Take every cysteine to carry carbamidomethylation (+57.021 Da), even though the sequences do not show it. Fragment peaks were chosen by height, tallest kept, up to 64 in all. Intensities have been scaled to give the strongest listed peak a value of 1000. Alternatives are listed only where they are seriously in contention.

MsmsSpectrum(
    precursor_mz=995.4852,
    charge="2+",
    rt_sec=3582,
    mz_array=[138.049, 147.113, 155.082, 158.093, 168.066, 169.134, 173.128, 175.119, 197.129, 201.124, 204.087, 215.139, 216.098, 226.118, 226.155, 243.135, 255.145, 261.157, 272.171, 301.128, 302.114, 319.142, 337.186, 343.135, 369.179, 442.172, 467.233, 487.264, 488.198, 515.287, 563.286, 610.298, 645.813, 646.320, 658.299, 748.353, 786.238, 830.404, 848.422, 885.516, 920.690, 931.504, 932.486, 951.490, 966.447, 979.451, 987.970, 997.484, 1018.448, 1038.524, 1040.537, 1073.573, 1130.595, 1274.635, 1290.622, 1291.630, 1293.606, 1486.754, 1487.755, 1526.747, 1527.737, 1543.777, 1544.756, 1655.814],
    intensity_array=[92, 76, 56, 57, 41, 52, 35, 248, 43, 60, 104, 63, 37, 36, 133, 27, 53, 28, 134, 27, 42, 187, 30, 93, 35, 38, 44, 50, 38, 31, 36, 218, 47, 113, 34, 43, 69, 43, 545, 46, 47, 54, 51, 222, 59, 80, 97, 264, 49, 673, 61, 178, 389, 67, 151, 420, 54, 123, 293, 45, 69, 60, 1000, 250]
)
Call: NGFQGPVCGPKPTYSQPR
How sure: 0.99
Lower-ranked matches: -
Modified residues: only the fixed ones; Chemical formula: C87H132N26O26S; Intensity explained: 30%; Bonds covered: 10 of 17; From protein: Calponin (A0A3Q0KL35); Protein positions: 145-162; Taxon: Schistosoma mansoni; Neutral mass: 1988.956 Da; Residues whose order the peaks leave open: N1-F3, P6-V7, P10-K11, P12-Y14, S15-Q16
Annotation:
ion	m/z
y1	175.119
y2	272.171
y4	487.264
y7	848.422
y9	1073.573
y10	1130.595
y11	1290.622
y11^2	645.813
y13	1486.754
y14	1543.777
b3	319.142
y1-NH3	158.093
y2-NH3	255.145
y7-H2O	830.404
y14-NH3	1526.747
b3-H2O	301.128
b3-NH3	302.114

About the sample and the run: Species of origin: Schistosoma mansoni. Recorded for this sample: material: male posterior third (back end); time: adult, 45 days after mouse infection; sex: male. The protease used was trypsin.